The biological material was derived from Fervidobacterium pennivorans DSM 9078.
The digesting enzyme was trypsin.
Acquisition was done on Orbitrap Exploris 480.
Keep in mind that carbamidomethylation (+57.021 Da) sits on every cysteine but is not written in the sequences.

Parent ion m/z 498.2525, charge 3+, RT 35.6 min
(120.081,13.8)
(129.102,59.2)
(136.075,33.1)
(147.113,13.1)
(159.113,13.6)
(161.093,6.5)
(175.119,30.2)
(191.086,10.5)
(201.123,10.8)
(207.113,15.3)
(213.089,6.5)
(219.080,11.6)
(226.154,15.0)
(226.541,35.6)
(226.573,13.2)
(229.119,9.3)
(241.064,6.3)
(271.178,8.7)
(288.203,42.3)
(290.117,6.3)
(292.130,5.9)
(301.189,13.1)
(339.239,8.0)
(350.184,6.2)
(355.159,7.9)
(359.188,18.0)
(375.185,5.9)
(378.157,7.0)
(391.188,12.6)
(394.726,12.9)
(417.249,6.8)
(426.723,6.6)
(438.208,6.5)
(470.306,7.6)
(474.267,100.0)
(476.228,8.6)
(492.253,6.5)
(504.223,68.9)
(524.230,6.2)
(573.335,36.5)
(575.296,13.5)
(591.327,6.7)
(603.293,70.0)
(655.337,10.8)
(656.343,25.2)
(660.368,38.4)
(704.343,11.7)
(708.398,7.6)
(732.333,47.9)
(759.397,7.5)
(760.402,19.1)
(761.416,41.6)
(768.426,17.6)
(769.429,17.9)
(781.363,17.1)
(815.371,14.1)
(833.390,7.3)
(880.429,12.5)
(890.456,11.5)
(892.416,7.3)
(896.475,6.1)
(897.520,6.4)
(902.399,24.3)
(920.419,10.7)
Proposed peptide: RMSEVETSVGEIR
Assignment confidence: very strong, 99%
Monoisotopic mass: 1491.7351 Da
Error: +0.4 ppm
Explained intensity: 56%
Backbone bonds with an ion: 10 of 12
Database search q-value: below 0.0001
Source protein: Methyl-accepting chemotaxis protein (Ferpe_0367, H9UAG4)
Protein positions: 446-458
Organism: Fervidobacterium pennivorans
Measured neutral mass: 1491.736 Da
Peptide ends: one end was not made by the enzyme
Order taken from the database: R1-S3
Matched peaks:
(120.081,13.8) <?>
(129.102,59.2) <?>
(136.075,33.1) <?>
(147.113,13.1) <?>
(159.113,13.6) <?>
(161.093,6.5) <?>
(175.119,30.2) <y1>
(191.086,10.5) <internal-MS-28>
(201.123,10.8) <internal-EV-28>
(207.113,15.3) <?>
(213.089,6.5) <?>
(219.080,11.6) <internal-MS>
(226.154,15.0) <?>
(226.541,35.6) <?>
(226.573,13.2) <?>
(229.119,9.3) <internal-EV>
(241.064,6.3) <?>
(271.178,8.7) <y2-17>
(288.203,42.3) <y2>
(290.117,6.3) <?>
(292.130,5.9) <?>
(301.189,13.1) <?>
(339.239,8.0) <?>
(350.184,6.2) <?>
(355.159,7.9) <?>
(359.188,18.0) <?>
(375.185,5.9) <b3>
(378.157,7.0) <?>
(391.188,12.6) <?>
(394.726,12.9) <?>
(417.249,6.8) <y3>
(426.723,6.6) <?>
(438.208,6.5) <?>
(470.306,7.6) <?>
(474.267,100.0) <y4>
(476.228,8.6) <a4>
(492.253,6.5) <p-18^3>
(504.223,68.9) <b4>
(524.230,6.2) <?>
(573.335,36.5) <y5>
(575.296,13.5) <a5>
(591.327,6.7) <?>
(603.293,70.0) <b5>
(655.337,10.8) <?>
(656.343,25.2) <?>
(660.368,38.4) <y6>
(704.343,11.7) <a6>
(708.398,7.6) <?>
(732.333,47.9) <b6>
(759.397,7.5) <?>
(760.402,19.1) <?>
(761.416,41.6) <y7>
(768.426,17.6) <?>
(769.429,17.9) <?>
(781.363,17.1) <?>
(815.371,14.1) <b7-18>
(833.390,7.3) <b7>
(880.429,12.5) <?>
(890.456,11.5) <y8>
(892.416,7.3) <a8>
(896.475,6.1) <?>
(897.520,6.4) <?>
(902.399,24.3) <b8-18>
(920.419,10.7) <b8>